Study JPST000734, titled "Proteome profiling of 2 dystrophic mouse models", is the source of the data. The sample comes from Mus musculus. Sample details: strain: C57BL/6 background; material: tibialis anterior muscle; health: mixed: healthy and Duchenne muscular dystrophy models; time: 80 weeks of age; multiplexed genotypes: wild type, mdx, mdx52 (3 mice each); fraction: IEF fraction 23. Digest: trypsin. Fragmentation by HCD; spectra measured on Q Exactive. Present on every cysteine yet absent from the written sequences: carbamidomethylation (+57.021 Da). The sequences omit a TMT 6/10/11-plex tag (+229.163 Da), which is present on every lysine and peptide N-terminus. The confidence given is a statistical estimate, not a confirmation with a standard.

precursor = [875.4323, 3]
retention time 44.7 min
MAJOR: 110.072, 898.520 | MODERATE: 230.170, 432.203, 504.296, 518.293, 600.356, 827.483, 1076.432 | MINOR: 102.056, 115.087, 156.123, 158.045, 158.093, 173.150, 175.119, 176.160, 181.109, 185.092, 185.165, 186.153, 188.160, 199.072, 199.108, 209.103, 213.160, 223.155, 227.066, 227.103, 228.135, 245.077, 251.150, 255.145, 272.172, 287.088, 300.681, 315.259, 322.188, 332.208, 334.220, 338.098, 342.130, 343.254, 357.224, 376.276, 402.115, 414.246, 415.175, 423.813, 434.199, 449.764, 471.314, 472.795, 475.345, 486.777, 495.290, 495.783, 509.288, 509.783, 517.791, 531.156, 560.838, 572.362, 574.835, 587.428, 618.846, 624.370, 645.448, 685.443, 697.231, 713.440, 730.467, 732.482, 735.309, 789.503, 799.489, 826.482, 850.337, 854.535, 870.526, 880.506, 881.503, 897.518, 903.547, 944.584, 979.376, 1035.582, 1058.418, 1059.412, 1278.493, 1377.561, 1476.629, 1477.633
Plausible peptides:
#1 LQELNAHIVVSDPEDSTDCPR - confident
Intensity explained: 78%
Backbone bonds with an ion: 17 of 20
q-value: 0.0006
Protein: Serine/threonine-protein kinase N2 (Pkn2, Q8BWW9)
Residues: 100-120
Organism: Mus musculus
Measured neutral mass: 2623.275 Da
Labelled peaks: imm E (102.056), imm H (110.072), y1-NH3 (158.093), y1 (175.119), int(AH-CO) (181.109), int(IV-CO) (185.165), int(PE-CO) (199.108), int(AH) (209.103), int(IV) (213.160), int(HI-CO) (223.155), int(ED-H2O) (227.066), int(PE) (227.103), int(LN) (228.135), whole tag (230.170), int(ED) (245.077), int(HI) (251.150), y2-NH3 (255.145), y2 (272.172), a1 (315.259), int(AHI) (322.188), int(DPE) (342.130), b1 (343.254), y3-NH3 (415.175), y3 (432.203), b2 (471.314), b7-H2O 2+ (509.288), b7-NH3 2+ (509.783), b7 2+ (518.293), a3 (572.362), b8 2+ (574.835), b3 (600.356), b9 2+ (624.370), a4 (685.443), b4 (713.440), y6 (735.309), a5 (799.489), b5 (827.483), y7 (850.337), a6 (870.526), b6-H2O (880.506), b6 (898.520), y8 (979.376), b7 (1035.582), y9-H2O (1058.418), y9-NH3 (1059.412), y9 (1076.432), y11 (1278.493), y12 (1377.561), y13 (1476.629), y13 13C (1477.633)